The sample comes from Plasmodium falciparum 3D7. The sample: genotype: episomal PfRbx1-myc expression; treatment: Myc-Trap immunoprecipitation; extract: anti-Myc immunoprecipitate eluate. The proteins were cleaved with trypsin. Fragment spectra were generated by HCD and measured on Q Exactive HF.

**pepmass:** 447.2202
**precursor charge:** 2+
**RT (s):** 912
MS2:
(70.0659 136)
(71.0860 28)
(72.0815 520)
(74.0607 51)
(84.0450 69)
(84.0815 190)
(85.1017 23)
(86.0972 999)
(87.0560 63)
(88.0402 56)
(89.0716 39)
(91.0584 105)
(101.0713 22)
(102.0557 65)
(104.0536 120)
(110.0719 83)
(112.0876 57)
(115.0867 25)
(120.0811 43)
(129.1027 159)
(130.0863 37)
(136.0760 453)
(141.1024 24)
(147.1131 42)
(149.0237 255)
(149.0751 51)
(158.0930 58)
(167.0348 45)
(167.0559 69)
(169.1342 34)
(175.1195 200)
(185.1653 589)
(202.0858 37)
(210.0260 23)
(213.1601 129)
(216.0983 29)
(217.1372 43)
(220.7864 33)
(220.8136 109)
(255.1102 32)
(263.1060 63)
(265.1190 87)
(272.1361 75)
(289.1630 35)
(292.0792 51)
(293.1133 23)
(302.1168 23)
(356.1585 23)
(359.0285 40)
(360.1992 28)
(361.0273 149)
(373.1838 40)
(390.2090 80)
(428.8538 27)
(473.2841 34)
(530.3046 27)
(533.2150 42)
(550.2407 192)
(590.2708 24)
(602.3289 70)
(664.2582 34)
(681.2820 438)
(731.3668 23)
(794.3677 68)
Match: VIMC[Carbamidomethyl]TNR (very strong)
Modified residues: carbamidomethylation on C4
Calculated mass: 892.4259 Da
Precursor mass error: -0.1 ppm
Share of listed intensity explained: 57%
Cleavages seen: 6 of 6
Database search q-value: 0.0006
Species: Plasmodium falciparum
Precursor neutral mass: 892.426 Da
Annotation:
* 72.0815 = imm. V
* 74.0607 = imm. T
* 86.0972 = imm. L/I
* 87.0560 = imm. N
* 104.0536 = imm. M
* 112.0876 = imm. R-17
* 158.0930 = y1-17
* 175.1195 = y1
* 185.1653 = a2
* 213.1601 = b2
* 216.0983 = internal-TN
* 272.1361 = y2-17
* 289.1630 = y2
* 292.0792 = internal-MC[Carbamidomethyl]
* 373.1838 = y3-17
* 390.2090 = y3
* 533.2150 = y4-17
* 550.2407 = y4
* 664.2582 = y5-17
* 681.2820 = y5
* 794.3677 = y6